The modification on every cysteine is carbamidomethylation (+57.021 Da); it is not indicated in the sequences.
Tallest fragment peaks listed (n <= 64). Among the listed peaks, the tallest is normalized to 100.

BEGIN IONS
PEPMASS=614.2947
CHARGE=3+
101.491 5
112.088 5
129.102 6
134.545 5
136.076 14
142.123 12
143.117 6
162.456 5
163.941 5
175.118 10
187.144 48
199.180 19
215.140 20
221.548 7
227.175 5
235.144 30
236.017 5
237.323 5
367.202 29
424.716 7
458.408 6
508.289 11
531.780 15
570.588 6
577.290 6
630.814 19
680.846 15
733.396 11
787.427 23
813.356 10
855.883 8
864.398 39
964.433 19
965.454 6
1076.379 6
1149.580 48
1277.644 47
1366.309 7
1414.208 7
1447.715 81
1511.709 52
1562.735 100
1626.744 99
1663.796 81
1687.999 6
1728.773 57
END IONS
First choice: ITDSM[Oxidation]QSTLDSEVRSR
Posterior probability: 0.99
PTMs: oxidation on M5
Monoisotopic mass: 1839.8633 Da
Mass error: -0.5 ppm
Matched intensity: 70%
Labelled peaks:
175.118: y1 +R
733.396: y6
367.202: y6^2
424.716: y7^2 +D
531.780: y9^2 +TL
1149.580: y10 +S
1277.644: y11 +Q
1511.709: y13 +SM[Oxidation]
1626.744: y14 +D
864.398: y15^2 +T
215.140: b2 +IT
630.814: y11-NH3^2
1447.715: y13-CH4SO
1562.735: y14-CH4SO
1663.796: y15-CH4SO
855.883: y15-NH3^2
187.144: a2
112.088: imm(R-NH3)

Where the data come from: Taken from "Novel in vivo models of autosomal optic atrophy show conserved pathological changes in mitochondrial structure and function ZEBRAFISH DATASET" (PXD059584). The material is from Danio rerio. The sample: material: larval heads. For digestion, trypsin was used. Note that the instrument was Q Exactive. Fragment peaks have been charge-reduced to 1+ wherever their charge could be determined.